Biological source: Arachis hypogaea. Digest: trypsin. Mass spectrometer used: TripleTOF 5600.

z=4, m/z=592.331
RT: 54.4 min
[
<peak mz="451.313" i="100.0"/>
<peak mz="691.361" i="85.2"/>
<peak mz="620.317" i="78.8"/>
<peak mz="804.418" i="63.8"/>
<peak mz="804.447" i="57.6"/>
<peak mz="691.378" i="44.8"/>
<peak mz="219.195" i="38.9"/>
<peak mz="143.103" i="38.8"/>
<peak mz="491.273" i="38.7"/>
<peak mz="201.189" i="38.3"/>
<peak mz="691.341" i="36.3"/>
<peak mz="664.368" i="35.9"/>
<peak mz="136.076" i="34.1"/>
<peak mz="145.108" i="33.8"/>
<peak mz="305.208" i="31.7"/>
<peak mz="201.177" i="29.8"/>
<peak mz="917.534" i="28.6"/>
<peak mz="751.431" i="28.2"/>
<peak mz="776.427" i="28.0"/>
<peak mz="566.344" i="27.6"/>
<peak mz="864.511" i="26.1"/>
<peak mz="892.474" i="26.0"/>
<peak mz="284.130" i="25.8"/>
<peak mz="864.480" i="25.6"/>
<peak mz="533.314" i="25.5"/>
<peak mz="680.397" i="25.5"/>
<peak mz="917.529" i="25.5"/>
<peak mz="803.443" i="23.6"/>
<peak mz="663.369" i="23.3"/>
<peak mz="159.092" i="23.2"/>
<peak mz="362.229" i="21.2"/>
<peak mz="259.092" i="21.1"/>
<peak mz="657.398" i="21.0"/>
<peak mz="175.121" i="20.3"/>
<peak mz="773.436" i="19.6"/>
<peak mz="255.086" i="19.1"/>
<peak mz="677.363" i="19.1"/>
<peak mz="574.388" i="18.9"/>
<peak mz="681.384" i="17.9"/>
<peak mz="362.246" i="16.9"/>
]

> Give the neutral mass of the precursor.
2365.295 Da, found by subtracting 1.00728 from the m/z and multiplying the difference by 4.

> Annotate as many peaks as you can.
y1 = 451.313; y2 = 566.344; y3 = 680.397; y4 = 751.431; y5 = 864.511; b1 = 362.229; b2 = 491.273; b3 = 620.317; b4 = 691.361; b5 = 804.447; b6 = 917.529; y3-NH3 = 663.369; y11-NH3++ = 681.384; y13-NH3++ = 773.436; internal-EE = 259.092

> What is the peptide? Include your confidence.
[iTRAQ8plex]-GEEALLAGAVGMVLANDK[iTRAQ8plex]
Reliability: confident, 99%
Other candidates: none